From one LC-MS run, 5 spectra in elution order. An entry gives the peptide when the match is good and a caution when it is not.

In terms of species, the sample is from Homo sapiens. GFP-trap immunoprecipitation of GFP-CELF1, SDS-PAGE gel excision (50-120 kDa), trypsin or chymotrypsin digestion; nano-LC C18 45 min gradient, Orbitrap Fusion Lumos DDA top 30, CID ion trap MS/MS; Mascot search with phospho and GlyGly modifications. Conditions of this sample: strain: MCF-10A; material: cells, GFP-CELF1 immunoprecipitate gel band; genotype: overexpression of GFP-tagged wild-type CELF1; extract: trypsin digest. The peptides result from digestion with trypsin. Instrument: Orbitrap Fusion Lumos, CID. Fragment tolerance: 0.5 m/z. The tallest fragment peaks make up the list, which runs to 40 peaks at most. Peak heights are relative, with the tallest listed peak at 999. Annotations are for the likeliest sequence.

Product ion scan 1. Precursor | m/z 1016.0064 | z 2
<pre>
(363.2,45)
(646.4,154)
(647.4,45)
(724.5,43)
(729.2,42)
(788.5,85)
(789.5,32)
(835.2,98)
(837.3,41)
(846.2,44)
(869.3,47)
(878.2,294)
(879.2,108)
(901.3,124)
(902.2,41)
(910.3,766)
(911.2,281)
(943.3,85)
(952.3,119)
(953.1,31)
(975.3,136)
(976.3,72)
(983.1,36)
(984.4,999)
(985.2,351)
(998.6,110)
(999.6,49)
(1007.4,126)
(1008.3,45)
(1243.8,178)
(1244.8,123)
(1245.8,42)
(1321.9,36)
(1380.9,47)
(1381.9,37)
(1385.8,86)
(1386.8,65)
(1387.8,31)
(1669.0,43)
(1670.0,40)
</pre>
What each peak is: y3 = 363.2 | y6 = 646.4 | y6 13C = 647.4 | b7 = 788.5 | b7 13C = 789.5 | b15++ = 835.2 | y16-H2O++ = 901.3 | y16++ = 910.3 | b17++ = 943.3 | b9 = 998.6 | b9 13C = 999.6 | p-H2O++ = 1007.4 | y11 = 1243.8 | y11 13C = 1244.8 | y12 = 1380.9 | y12 13C = 1381.9 | b12 = 1385.8 | b12 13C = 1386.8 | b15 = 1669.0 | b15 13C = 1670.0
Potential peptides:
  VLPGM(+15.99)HHPIQMKPADSEK, probability 90%

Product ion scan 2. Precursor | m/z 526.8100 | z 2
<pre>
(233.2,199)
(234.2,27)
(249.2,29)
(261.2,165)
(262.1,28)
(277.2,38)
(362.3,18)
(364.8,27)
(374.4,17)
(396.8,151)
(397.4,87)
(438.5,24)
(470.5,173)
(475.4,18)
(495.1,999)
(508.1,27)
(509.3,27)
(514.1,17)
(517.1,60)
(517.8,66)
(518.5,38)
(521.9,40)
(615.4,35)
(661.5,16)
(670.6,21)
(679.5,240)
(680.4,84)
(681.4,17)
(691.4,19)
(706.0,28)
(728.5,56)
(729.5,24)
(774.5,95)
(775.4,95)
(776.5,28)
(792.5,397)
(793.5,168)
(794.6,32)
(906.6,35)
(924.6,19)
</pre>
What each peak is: a2 = 233.2 | b2 = 261.2 | y3 = 362.3 | b3 = 374.4 | y7++ = 396.8 | y8++ = 470.5 | p-H2O++ = 517.8 | y6 = 679.5 | y6 13C = 680.4 | b6 = 691.4 | y7-H2O = 774.5 | y7-NH3 = 775.4 | y7-NH3 13C = 776.5 | y7 = 792.5 | y7 13C = 793.5 | b8 = 906.6
Potential peptides:
  LFIGM(+15.99)ISKK, probability 99%

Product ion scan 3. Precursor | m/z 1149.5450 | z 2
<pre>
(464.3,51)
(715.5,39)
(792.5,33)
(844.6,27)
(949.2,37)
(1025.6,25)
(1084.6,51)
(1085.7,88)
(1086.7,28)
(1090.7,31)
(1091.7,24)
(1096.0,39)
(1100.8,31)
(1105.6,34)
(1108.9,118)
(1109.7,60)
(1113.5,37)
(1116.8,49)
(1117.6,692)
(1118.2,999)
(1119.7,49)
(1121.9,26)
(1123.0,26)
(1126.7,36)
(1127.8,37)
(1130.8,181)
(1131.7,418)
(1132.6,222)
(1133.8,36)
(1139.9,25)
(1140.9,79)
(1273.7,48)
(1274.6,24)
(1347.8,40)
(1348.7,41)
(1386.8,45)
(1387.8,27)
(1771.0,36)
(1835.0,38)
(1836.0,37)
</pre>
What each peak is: y4 = 464.3 | b7 = 715.5 | y14++ = 792.5 | b8 = 844.6 | y9 = 1025.6 | b11-H2O = 1126.7 | b12 = 1273.7 | b12 13C = 1274.6 | b13 = 1386.8 | b13 13C = 1387.8 | b17 = 1835.0 | b17 13C = 1836.0
Potential peptides:
  LSVSGRDENSVELTM(+15.99)AEGPYK, probability 90%

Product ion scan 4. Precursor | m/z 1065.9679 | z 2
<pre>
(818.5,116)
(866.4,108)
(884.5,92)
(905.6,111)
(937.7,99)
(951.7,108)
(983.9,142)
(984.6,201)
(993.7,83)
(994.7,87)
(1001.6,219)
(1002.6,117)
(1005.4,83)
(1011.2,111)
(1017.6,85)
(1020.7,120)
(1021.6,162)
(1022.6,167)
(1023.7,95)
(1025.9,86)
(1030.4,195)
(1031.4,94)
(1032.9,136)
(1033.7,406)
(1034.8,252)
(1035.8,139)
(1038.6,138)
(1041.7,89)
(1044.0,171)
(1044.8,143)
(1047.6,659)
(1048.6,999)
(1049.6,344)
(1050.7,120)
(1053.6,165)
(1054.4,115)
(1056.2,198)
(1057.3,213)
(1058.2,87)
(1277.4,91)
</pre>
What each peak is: y7 = 818.5 | y8 = 905.6 | y18++ = 1022.6
Potential peptides:
  SVASNQSEM(+15.99)EFSSLQDMPK, probability 60%

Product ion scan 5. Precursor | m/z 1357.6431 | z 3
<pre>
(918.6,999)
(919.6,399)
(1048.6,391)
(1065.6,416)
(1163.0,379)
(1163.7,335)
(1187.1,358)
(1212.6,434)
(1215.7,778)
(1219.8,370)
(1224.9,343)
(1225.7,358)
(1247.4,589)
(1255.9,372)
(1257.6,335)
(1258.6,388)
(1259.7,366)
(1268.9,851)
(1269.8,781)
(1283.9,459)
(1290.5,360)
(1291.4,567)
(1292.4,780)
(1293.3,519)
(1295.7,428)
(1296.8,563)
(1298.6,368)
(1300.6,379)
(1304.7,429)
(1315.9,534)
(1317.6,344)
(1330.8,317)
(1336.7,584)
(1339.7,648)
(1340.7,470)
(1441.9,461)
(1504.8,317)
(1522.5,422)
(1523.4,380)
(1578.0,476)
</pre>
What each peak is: y9 = 918.6 | y9 13C = 919.6 | y10 = 1065.6 | y11 = 1212.6 | y23++ = 1315.9 | b13 = 1441.9 | y26++ = 1522.5
Potential peptides:
  EGPEGANLFIYHLPQEFGDQDLLQM(+15.99)FM(+15.99)PFGNVVSAK, probability 60%